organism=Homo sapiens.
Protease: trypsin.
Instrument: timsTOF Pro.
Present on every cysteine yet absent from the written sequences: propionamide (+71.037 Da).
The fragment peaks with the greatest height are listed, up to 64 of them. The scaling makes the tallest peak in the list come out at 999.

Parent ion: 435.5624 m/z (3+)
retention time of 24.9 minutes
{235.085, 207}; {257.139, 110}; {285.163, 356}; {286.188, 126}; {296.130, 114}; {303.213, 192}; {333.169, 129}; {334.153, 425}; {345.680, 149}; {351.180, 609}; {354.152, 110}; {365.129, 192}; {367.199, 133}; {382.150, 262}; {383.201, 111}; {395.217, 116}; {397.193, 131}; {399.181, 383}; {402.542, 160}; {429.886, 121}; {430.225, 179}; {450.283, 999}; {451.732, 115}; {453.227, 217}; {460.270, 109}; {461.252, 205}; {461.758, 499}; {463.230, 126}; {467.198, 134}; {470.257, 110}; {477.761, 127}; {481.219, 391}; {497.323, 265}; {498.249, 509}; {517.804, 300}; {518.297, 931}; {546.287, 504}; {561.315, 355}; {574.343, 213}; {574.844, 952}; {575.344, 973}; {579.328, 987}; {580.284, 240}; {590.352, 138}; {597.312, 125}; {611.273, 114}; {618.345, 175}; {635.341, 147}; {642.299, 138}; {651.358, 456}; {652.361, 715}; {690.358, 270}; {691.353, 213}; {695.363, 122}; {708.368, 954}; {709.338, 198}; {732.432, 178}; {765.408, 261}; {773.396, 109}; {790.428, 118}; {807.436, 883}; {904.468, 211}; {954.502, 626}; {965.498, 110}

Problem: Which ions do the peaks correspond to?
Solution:
* 303.213 = y2 +KR
* 450.283 = y3 +F
* 579.328 = y4 +E
* 708.368 = y5 +E
* 807.436 = y6 +V
* 954.502 = y7 +F
* 477.761 = y7++
* 546.287 = y8++ +H
* 402.542 = y9+++ +N
* 351.180 = b3 +VNH
* 498.249 = b4 +F
* 597.312 = b5 +V
* 286.188 = y2-NH3
* 561.315 = y4-H2O
* 690.358 = y5-H2O
* 691.353 = y5-NH3
* 345.680 = y5-H2O++
* 395.217 = y6-H2O++
* 333.169 = b3-H2O
* 334.153 = b3-NH3
* 481.219 = b4-NH3
* 580.284 = b5-NH3
* 709.338 = b6-NH3
* 429.886 = parent-NH3+++
* 399.181 = internal NHF

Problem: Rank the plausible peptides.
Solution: VNHFVEEFKR
Probability: 0.99
Runners-up: n/a